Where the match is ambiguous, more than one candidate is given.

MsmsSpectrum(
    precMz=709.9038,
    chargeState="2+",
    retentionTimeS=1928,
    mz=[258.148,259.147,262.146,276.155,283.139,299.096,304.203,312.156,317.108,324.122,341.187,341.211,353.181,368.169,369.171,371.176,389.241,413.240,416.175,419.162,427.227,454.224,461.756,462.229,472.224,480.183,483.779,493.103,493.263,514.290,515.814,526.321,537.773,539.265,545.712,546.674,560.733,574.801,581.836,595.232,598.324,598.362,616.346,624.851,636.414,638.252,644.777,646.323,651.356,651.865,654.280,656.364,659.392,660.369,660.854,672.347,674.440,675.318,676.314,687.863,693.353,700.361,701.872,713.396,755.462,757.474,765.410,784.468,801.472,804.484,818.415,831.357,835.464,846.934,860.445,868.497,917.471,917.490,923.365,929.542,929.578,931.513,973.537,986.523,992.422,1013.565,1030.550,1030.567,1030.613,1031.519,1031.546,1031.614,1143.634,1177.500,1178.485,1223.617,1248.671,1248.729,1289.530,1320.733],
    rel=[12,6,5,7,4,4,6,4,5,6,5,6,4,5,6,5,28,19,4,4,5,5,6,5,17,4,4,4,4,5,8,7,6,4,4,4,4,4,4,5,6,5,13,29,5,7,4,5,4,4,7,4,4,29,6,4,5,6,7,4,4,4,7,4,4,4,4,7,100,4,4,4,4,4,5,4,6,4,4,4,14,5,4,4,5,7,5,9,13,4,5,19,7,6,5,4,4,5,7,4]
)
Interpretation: VASMTKPTTIIEK
P(correct): 0.99
Modifications: none; Calculated mass: 1417.7851 Da; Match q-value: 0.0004; Precursor neutral mass: 1417.793 Da; Order not shown by the fragments: P7-T9, E12-K13
Fragment ions:
y2 276.155
y3 389.241
y7 801.472
y8 929.578
y9 1030.613
y9(2+) 515.814
y11 1248.671
y11(2+) 624.851
y12(2+) 660.369
b3 258.148
b9 917.471
b10 1030.567
b11 1143.634
y12-H2O(2+) 651.356
b4-H2O 371.176
b5-H2O 472.224
internal-PTTI 413.240

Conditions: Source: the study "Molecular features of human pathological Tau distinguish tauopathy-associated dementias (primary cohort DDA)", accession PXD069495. The sample comes from Homo sapiens. Sample conditions: material: cerebral cortex; clinical group: Alzheimer disease; extract: sarkosyl-insoluble fraction. Cleaved with trypsin. Instrument: timsTOF Pro.